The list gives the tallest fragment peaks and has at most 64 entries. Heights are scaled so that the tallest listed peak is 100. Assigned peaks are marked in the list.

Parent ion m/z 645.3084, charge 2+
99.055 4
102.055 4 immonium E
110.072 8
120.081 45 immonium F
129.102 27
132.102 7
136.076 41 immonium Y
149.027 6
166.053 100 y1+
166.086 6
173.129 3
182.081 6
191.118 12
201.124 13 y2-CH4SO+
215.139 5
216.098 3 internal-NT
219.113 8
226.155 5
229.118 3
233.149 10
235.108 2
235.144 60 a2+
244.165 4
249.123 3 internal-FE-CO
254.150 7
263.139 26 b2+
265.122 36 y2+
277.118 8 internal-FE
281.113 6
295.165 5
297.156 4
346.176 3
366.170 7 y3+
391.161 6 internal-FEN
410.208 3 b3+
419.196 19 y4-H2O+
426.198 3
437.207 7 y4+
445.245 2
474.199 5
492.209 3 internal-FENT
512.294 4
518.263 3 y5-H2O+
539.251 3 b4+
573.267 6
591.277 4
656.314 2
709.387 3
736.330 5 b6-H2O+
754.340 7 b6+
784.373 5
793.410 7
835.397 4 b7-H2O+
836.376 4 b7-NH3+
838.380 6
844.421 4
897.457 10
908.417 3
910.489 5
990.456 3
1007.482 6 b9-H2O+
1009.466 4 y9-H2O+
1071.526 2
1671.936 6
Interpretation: YVFENTVATVM[+15.9949] (0.99)
Chemical formula: C58H88N12O19S
Calculated monoisotopic mass: 1288.6009 Da
Intensity explained: 66%

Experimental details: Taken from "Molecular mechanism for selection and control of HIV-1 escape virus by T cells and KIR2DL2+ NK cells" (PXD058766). The study covers Homo sapiens and Human immunodeficiency virus 1. Sample details: strain: CD4.221-C*12:02; material: B lymphoblastoid cells; treatment: HIV-1 NL4-3 PolV472A infection; genotype: virus Pol V472A mutant; time: 3 days post infection; extract: HLA class I peptides (W6/32 immunoprecipitation); fraction: even fraction pool. The spectra come from peptides that were not subjected to protease digestion. Instrument used: Q Exactive HF.